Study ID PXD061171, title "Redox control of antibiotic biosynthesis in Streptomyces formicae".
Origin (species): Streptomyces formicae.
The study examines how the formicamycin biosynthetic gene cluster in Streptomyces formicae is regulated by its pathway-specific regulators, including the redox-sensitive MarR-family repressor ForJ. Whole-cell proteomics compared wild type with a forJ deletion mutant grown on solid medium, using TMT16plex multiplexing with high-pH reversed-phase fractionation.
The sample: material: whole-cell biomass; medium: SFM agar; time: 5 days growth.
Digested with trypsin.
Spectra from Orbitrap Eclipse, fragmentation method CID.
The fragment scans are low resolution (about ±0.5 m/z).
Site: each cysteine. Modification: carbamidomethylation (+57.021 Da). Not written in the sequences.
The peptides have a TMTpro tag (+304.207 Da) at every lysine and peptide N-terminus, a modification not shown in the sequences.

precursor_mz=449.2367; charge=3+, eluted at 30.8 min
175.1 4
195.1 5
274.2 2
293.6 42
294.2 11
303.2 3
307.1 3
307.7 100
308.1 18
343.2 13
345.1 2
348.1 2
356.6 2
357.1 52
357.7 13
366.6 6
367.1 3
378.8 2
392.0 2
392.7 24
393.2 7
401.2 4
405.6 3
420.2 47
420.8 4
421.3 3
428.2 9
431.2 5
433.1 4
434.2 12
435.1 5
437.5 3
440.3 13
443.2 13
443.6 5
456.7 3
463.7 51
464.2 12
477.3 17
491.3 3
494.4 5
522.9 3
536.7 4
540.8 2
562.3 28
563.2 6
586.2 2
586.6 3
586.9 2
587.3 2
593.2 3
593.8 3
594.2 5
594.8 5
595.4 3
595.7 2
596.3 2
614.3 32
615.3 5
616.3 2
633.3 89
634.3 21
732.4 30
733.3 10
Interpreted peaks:
- 175.1: y1 +R
- 274.2: y2 +V
- 434.2: y3 +C
- 562.3: y4 +Q
- 633.3: y5 +A
- 732.4: y6 +V
- 366.6: y6++
- 463.7: y8++ +GH
- 420.2: b1 +D
- 477.3: b2 +G
- 614.3: b3 +H
- 307.7: b3++
- 357.1: b4++ +V
- 392.7: b5++ +A
- 536.7: b7++ +QC
- 563.2: y4 iso1
- 615.3: b3 iso1
- 634.3: y5 iso1
- 733.3: y6 iso1
Candidate peptides:
- DGHVAQCVR 0.99
Precursor mass error: -0.8 ppm; Intensity explained: 67%; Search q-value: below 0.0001; Organism: Streptomyces formicae; Observed mass: 1344.688 Da